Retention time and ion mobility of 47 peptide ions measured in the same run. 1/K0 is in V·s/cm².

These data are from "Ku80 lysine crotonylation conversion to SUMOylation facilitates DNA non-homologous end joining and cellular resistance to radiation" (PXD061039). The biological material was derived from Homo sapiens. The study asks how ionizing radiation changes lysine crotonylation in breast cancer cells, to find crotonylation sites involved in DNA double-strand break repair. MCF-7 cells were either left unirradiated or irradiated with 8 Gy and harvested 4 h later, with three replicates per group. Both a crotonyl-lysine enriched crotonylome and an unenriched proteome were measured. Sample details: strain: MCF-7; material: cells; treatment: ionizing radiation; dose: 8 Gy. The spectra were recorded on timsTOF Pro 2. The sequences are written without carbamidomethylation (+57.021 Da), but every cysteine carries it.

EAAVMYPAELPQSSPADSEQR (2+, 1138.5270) RT 40.2 min; 1/K0 = 1.239
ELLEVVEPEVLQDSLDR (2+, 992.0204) RT 74.9 min; 1/K0 = 1.187
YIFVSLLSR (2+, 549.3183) RT 61.8 min; 1/K0 = 0.912
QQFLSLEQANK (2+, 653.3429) RT 28.2 min; 1/K0 = 0.953
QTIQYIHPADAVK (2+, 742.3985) RT 19.9 min; 1/K0 = 1.050
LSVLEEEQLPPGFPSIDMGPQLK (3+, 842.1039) RT 78.7 min; 1/K0 = 0.970
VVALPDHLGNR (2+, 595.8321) RT 20.8 min; 1/K0 = 0.917
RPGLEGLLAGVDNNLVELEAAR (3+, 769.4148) RT 77.4 min; 1/K0 = 0.911
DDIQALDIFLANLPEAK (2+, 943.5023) RT 86.3 min; 1/K0 = 1.248
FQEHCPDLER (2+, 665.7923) RT 9.2 min; 1/K0 = 0.961
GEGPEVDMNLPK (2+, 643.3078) RT 30.6 min; 1/K0 = 0.953
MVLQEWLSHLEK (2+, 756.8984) RT 64.4 min; 1/K0 = 1.083
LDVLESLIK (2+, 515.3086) RT 61.8 min; 1/K0 = 0.847
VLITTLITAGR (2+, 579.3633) RT 54.1 min; 1/K0 = 0.932
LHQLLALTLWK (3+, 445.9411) RT 59.0 min; 1/K0 = 0.782
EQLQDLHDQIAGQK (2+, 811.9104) RT 19.2 min; 1/K0 = 1.084
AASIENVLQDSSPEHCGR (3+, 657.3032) RT 29.6 min; 1/K0 = 0.900
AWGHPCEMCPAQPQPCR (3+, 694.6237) RT 16.8 min; 1/K0 = 0.858
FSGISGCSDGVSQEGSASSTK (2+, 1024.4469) RT 16.2 min; 1/K0 = 1.174
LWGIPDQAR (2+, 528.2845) RT 37.5 min; 1/K0 = 0.859
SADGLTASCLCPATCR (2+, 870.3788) RT 26.6 min; 1/K0 = 1.082
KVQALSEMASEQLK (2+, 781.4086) RT 24.3 min; 1/K0 = 1.051
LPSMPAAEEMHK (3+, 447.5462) RT 19.9 min; 1/K0 = 0.768
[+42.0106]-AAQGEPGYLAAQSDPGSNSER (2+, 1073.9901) RT 31.5 min; 1/K0 = 1.216
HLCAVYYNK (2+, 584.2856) RT 7.9 min; 1/K0 = 0.921
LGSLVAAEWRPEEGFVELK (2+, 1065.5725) RT 63.0 min; 1/K0 = 1.295
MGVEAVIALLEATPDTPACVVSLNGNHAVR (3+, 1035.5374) RT 83.8 min; 1/K0 = 1.279
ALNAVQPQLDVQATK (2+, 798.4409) RT 31.9 min; 1/K0 = 1.050
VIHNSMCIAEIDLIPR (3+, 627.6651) RT 55.7 min; 1/K0 = 0.841
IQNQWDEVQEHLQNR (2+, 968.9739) RT 30.3 min; 1/K0 = 1.137
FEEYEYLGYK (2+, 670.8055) RT 37.0 min; 1/K0 = 0.966
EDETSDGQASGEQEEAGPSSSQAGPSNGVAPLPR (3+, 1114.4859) RT 27.9 min; 1/K0 = 1.041
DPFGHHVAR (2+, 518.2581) RT 4.2 min; 1/K0 = 0.852
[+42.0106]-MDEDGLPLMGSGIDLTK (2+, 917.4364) RT 80.9 min; 1/K0 = 1.147
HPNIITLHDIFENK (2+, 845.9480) RT 43.6 min; 1/K0 = 1.134
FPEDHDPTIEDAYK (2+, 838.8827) RT 25.5 min; 1/K0 = 1.059
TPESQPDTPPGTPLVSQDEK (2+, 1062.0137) RT 25.6 min; 1/K0 = 1.182
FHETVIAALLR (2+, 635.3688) RT 47.2 min; 1/K0 = 0.961
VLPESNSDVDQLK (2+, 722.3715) RT 22.1 min; 1/K0 = 1.012
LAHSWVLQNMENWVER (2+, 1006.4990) RT 62.7 min; 1/K0 = 1.188
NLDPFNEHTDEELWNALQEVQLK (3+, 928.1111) RT 81.3 min; 1/K0 = 1.018
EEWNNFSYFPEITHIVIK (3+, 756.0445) RT 77.9 min; 1/K0 = 0.986
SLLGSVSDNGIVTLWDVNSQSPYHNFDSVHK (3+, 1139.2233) RT 73.1 min; 1/K0 = 1.150
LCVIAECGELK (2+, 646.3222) RT 31.0 min; 1/K0 = 0.968
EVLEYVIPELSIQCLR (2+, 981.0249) RT 80.1 min; 1/K0 = 1.183
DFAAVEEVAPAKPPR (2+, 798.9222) RT 32.0 min; 1/K0 = 1.113
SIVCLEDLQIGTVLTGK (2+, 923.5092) RT 77.5 min; 1/K0 = 1.147